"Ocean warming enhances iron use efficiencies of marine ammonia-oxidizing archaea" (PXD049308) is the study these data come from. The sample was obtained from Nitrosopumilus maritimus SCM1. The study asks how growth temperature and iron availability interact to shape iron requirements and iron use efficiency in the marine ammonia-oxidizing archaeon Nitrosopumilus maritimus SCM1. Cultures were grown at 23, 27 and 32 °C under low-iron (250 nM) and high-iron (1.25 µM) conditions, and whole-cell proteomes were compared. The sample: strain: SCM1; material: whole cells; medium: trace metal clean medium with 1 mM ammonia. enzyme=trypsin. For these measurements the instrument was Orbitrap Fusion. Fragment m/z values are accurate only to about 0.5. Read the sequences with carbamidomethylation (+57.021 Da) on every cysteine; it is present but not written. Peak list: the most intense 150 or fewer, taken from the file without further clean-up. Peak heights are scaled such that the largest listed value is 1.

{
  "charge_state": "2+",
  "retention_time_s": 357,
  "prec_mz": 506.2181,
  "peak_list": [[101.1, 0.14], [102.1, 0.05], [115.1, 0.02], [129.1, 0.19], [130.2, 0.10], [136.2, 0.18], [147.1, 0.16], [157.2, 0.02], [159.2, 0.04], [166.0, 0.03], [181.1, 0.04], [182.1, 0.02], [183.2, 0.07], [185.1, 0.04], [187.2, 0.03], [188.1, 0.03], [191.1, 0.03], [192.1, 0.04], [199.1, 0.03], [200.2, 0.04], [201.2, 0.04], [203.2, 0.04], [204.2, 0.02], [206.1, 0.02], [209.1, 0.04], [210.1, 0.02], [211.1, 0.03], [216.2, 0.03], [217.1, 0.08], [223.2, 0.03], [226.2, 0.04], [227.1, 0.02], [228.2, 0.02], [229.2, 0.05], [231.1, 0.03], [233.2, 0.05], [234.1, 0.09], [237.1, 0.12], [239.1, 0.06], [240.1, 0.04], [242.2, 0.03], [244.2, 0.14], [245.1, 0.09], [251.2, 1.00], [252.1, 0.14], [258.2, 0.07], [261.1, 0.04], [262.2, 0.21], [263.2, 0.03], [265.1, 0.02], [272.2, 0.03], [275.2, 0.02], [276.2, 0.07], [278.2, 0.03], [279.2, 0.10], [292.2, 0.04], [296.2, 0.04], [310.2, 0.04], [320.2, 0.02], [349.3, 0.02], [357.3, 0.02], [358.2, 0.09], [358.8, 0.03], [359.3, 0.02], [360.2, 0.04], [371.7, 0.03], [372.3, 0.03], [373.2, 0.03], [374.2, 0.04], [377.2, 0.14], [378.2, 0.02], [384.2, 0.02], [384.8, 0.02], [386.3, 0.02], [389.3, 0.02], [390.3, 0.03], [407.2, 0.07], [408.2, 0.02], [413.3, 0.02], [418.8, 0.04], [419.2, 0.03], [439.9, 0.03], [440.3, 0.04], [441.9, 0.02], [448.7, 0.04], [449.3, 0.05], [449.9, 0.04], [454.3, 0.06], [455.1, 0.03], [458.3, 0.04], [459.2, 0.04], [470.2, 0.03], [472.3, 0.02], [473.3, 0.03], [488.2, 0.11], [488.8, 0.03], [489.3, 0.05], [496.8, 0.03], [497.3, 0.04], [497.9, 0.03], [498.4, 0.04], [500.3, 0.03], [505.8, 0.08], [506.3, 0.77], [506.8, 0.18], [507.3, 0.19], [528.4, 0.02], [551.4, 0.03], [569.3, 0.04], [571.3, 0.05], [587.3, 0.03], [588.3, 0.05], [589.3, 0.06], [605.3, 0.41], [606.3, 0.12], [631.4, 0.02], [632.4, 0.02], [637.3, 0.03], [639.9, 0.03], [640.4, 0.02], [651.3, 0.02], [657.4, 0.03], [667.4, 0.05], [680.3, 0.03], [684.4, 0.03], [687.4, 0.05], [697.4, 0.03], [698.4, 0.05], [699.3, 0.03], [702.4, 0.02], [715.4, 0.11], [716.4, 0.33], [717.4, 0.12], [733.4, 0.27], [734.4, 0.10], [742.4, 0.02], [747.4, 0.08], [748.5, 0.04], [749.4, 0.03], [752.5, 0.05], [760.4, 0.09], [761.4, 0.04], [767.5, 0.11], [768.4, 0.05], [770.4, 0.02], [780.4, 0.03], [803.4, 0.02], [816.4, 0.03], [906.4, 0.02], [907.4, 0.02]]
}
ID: DYQVEDDK
Probability correct: 0.99
Modifications: none; Chemical formula: C42H62N10O19; Precursor error: +2.3 ppm; Bond coverage: 5 of 7; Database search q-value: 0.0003; From protein: Uncharacterized protein (Nmar_1403, A9A3N7); Residues: 109-116; Organism: Nitrosopumilus maritimus; Neutral mass: 1010.422 Da; Order taken from the database: D1-Y2, V4-E5
Matched peaks: 129.1 y1-H2O | 136.2 immonium Y | 147.1 y1 | 244.2 y2-H2O | 251.2 a2 | 261.1 b2-H2O | 262.2 y2 | 279.2 b2 | 358.2 y6-H2O++ | 377.2 y3 | 378.2 y3 M+1 | 389.3 b3-H2O | 390.3 b3-NH3 | 407.2 b3 | 408.2 b3 M+1 | 488.2 b4-H2O or y4-H2O | 587.3 y5-H2O | 605.3 y5 | 606.3 y5 M+1 | 715.4 y6-H2O | 716.4 y6-NH3 | 717.4 y6-NH3 M+1 | 733.4 y6 | 734.4 y6 M+1